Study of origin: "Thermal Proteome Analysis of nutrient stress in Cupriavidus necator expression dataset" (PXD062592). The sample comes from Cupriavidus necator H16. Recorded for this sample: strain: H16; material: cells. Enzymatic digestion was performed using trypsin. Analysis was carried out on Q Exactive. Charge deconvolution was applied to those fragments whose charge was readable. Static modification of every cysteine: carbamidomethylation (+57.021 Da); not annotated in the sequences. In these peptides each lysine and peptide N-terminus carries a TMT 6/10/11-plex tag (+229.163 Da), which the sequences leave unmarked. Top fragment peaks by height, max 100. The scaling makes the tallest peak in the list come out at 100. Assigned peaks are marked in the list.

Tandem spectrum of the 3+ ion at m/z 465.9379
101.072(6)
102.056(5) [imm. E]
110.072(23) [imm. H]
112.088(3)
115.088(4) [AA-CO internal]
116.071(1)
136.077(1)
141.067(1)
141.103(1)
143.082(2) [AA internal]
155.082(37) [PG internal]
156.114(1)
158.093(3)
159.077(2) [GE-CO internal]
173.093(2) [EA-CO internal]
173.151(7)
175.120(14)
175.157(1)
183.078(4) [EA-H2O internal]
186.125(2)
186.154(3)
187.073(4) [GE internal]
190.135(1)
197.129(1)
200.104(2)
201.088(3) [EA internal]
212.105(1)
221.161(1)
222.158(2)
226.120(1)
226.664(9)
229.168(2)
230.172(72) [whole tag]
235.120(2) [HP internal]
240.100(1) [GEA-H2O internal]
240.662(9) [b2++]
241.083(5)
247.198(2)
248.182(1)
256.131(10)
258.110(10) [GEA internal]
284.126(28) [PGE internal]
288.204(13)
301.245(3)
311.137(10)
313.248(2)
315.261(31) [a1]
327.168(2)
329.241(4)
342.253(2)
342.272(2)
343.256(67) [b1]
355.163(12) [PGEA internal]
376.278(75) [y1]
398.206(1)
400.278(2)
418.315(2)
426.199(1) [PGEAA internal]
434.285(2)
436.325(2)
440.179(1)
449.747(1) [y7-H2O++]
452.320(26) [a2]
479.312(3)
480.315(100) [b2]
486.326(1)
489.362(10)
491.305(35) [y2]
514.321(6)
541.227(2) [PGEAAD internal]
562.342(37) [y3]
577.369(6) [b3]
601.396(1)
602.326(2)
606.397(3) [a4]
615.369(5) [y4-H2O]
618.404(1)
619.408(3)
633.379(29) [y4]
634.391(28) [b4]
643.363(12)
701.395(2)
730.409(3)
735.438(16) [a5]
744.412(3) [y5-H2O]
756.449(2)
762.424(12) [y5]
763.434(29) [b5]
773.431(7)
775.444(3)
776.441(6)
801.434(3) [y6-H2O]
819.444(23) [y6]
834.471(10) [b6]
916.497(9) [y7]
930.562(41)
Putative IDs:
  IHPGEAADK	99%
Modifications: only the fixed ones; Elemental formula: C56[13C]8H104N14[15N]2O18; Calculated mass: 1394.7924 Da; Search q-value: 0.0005; Precursor neutral mass: 1394.792 Da